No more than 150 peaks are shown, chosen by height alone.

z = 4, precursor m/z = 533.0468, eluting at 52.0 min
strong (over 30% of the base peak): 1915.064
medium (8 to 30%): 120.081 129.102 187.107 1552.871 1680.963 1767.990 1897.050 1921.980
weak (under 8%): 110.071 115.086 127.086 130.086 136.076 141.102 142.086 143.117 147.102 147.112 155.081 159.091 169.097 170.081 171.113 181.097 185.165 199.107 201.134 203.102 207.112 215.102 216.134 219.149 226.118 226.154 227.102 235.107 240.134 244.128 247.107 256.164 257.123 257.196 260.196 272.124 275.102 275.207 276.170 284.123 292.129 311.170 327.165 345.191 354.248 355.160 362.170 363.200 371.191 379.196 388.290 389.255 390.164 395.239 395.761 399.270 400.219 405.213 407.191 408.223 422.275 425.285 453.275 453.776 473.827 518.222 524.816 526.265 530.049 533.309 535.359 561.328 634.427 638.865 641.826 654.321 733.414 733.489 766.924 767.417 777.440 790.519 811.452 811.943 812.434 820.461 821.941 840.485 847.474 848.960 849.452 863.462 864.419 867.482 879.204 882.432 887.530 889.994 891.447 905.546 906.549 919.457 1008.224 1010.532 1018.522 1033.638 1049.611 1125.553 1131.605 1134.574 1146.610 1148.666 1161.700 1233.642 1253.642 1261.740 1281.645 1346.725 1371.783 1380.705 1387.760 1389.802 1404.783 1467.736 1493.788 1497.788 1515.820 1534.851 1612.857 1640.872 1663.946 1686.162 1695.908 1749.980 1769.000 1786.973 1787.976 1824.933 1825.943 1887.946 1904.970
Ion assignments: 120.081 -> imm. F; 129.102 -> y1-H2O; 130.086 -> y1-NH3; 136.076 -> imm. Y; 147.112 -> y1; 187.107 -> a2; 207.112 -> internal-FS-CO; 215.102 -> b2; 216.134 -> internal-SK; 235.107 -> internal-FS; 244.128 -> internal-DK; 256.164 -> internal-GVV; 257.196 -> y2-H2O; 272.124 -> internal-DGV; 275.207 -> y2; 276.170 -> internal-FK; 292.129 -> internal-YQ; 345.191 -> internal-FSK-H2O; 362.170 -> b3; 363.200 -> internal-FSK; 371.191 -> internal-DGVV; 379.196 -> internal-SKY; 389.255 -> internal-LFK; 395.761 -> y7(2+); 400.219 -> internal-KDGV; 405.213 -> internal-YQL; 422.275 -> y3; 453.275 -> y8(2+); 526.265 -> internal-FSKY; 533.309 -> internal-KYQL; 535.359 -> y4; 634.427 -> y5; 733.489 -> y6; 790.519 -> y7; 887.530 -> y8-H2O; 905.546 -> y8; 906.549 -> y8+i; 1033.638 -> y9; 1148.666 -> y10; 1261.740 -> y11; 1389.802 -> y12; 1534.851 -> y13-H2O; 1552.871 -> y13; 1663.946 -> y14-NH3; 1680.963 -> y14; 1749.980 -> y15-H2O; 1767.990 -> y15; 1769.000 -> y15+i; 1897.050 -> y16-H2O; 1915.064 -> y16
Peptide candidates:
* DVFSKYQLDKDGVVLFKK, probability 99%
Chemical formula: C100H157N23O28; Calculated monoisotopic mass: 2128.1568 Da; Precursor mass error: +0.6 ppm; Matched intensity: 75%; Cleavages seen: 16 of 17; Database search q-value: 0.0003; Source protein: Protein disulfide-isomerase (P4HB, P05307); Residues: 193-210; Precursor neutral mass: 2128.158 Da

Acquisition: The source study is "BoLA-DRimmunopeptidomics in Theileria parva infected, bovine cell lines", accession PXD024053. Source organism: Bos taurus. Proteolytic digestion was not part of the sample preparation.